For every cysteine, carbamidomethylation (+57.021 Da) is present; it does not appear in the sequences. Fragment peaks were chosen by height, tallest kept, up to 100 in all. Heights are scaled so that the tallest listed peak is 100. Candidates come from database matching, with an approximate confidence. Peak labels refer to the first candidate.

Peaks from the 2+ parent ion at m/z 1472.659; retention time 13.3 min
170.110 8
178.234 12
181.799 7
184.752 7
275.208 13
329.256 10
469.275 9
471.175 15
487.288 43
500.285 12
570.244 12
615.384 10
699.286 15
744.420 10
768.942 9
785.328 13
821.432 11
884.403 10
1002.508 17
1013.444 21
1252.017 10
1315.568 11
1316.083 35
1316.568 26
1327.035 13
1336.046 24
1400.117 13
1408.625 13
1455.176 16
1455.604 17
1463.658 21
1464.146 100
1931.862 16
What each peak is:
ion	m/z
y2	275.21
y4-H2O	469.28
PEDE internal	471.18
y4	487.29
PEDEV internal	570.24
y5	615.38
PEDEVE internal	699.29
y6	744.42
b7	785.33
b8	884.40
y8	1002.51
b9	1013.44
y22++	1315.57
b23-NH3++	1327.04
parent-H2O++	1463.66
parent-NH3++	1464.15
y16	1931.86
Rank 1: EGKPEDEVEPEDEEKSDEEEKPDKK
Probability: 90%
Intensity explained: 60% | Bond coverage: 9 of 24 | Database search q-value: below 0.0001 | From protein: Transcription elongation factor A (SII)-like 6 (Tceal6, Q9DB24) | Location: 15-39 | Organism: Mus musculus | Order taken from the database: E1-K3, P4-E7, P10-D17, P22-D23

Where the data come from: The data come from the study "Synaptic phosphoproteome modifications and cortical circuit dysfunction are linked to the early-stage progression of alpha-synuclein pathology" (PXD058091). The material is from Mus musculus. Sample details: strain: C57; material: sensorimotor cortex homogenate; treatment: alpha-synuclein preformed fibrils; time: 3 months post-injection; extract: phosphopeptide enrichment (PolyMAC). Protease: trypsin. Acquisition: HCD on Orbitrap Fusion Lumos.